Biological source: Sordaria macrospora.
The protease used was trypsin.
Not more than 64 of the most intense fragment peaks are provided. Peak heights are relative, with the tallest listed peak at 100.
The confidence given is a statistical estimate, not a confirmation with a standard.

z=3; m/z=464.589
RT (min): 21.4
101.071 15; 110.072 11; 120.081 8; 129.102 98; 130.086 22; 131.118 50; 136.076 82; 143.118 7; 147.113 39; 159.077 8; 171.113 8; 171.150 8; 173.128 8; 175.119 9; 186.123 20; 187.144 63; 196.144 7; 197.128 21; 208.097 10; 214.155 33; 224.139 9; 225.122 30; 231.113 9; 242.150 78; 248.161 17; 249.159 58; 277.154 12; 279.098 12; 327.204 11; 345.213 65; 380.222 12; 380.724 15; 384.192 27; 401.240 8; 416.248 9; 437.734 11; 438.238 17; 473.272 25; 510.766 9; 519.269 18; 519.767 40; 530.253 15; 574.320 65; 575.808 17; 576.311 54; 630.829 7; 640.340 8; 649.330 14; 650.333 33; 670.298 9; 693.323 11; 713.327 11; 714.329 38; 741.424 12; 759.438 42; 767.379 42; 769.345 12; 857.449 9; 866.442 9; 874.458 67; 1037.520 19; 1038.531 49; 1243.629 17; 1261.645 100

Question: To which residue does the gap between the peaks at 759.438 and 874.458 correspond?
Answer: A difference of 115.020 is observed; it matches aspartate (D), residue mass 115.027.

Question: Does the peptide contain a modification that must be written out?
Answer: No, there is none to report.

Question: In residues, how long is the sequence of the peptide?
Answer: 13 amino acid residues.

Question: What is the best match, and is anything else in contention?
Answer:
* IQLYDGKTGAPTK: very strong, 99%

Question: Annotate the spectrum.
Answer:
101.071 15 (imm(Q)); 110.072 11 (?); 120.081 8 (?); 129.102 98 (y1-H2O); 130.086 22 (y1-NH3); 131.118 50 (?); 136.076 82 (imm(Y)); 143.118 7 (?); 147.113 39 (y1); 159.077 8 (internal TG); 171.113 8 (?); 171.150 8 (?); 173.128 8 (?); 175.119 9 (?); 186.123 20 (internal GK); 187.144 63 (?); 196.144 7 (?); 197.128 21 (?); 208.097 10 (?); 214.155 33 (a2); 224.139 9 (b2-H2O); 225.122 30 (b2-NH3); 231.113 9 (?); 242.150 78 (b2); 248.161 17 (y2); 249.159 58 (internal LY-CO); 277.154 12 (internal LY); 279.098 12 (internal YD); 327.204 11 (y3-H2O); 345.213 65 (y3); 380.222 12 (y8^2); 380.724 15 (?); 384.192 27 (?); 401.240 8 (?); 416.248 9 (y4); 437.734 11 (y9^2); 438.238 17 (?); 473.272 25 (y5); 510.766 9 (?); 519.269 18 (y10^2); 519.767 40 (?); 530.253 15 (?); 574.320 65 (y6); 575.808 17 (y11^2); 576.311 54 (?); 630.829 7 (y12-H2O^2); 640.340 8 (?); 649.330 14 (?); 650.333 33 (?); 670.298 9 (?); 693.323 11 (?); 713.327 11 (?); 714.329 38 (?); 741.424 12 (y8-H2O); 759.438 42 (y8); 767.379 42 (?); 769.345 12 (?); 857.449 9 (?); 866.442 9 (?); 874.458 67 (y9); 1037.520 19 (y10); 1038.531 49 (?); 1243.629 17 (?); 1261.645 100 (y12-NH3)

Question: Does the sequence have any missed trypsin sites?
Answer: The peptide has 1, after K7.

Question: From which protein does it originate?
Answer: Anaphase-promoting complex subunit 4-like WD40 domain-containing protein (SMACR_06119, A0A8S8ZWC2), residues 212 to 224.